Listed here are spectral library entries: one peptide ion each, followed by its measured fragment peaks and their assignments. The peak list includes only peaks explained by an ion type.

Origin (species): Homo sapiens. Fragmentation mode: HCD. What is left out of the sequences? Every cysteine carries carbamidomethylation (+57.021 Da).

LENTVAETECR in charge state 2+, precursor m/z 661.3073
102.055	28	Imm-E
175.119	54	y(1)
188.103	46	NT-CO internal
198.088	61	NT-H2O internal
201.124	20	TV internal
215.139	221	a(2)
216.098	88	NT internal
226.083	23	EN-H2O internal
243.134	199	b(2)
244.093	30	EN internal
297.156	53	NTV-H2O internal
315.166	23	NTV internal
318.124	38	y(2)-NH3
335.150	115	y(2)
357.177	70	b(3)
440.215	95	b(4)-H2O
458.223	60	b(4)
464.194	37	y(3)
539.282	28	b(5)-H2O
565.240	188	y(4)
676.273	31	y(5)-H2O
694.283	228	y(5)
747.304	19	y(6)-H2O
748.294	22	y(6)-NH3
765.320	999	y(6)
864.388	358	y(7)
965.436	166	y(8)
1061.475	39	y(9)-H2O
1062.451	55	y(9)-NH3
1079.480	349	y(9)
1190.513	19	y(10)-H2O
1191.501	24	y(10)-NH3
1208.525	46	y(10)
Chance of being right: 0.99

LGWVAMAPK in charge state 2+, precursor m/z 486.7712
104.053	27	Imm-M
129.102	127	y(1)-H2O
130.086	37	y(1)-NH3
141.102	20	AP-CO internal
143.118	88	a(2)
147.113	118	y(1)
159.092	999	Imm-W
169.097	28	AP internal
171.113	124	b(2)
175.090	30	AM-CO internal
203.085	49	AM internal
216.113	74	GW-CO internal
226.155	127	y(2)-H2O
244.108	219	GW internal
244.166	882	y(2)
258.160	147	WV-CO internal
274.122	31	AMA internal
286.155	44	WV internal
297.192	18	y(3)-H2O
302.153	100	VAM internal
315.203	281	y(3)
343.177	110	GWV internal
357.192	132	b(3)
373.191	39	VAMA internal
414.214	96	GWVA internal
446.243	100	y(4)
517.281	297	y(5)
616.349	234	y(6)
802.430	42	y(7)
859.451	105	y(8)
Chance of being right: 0.99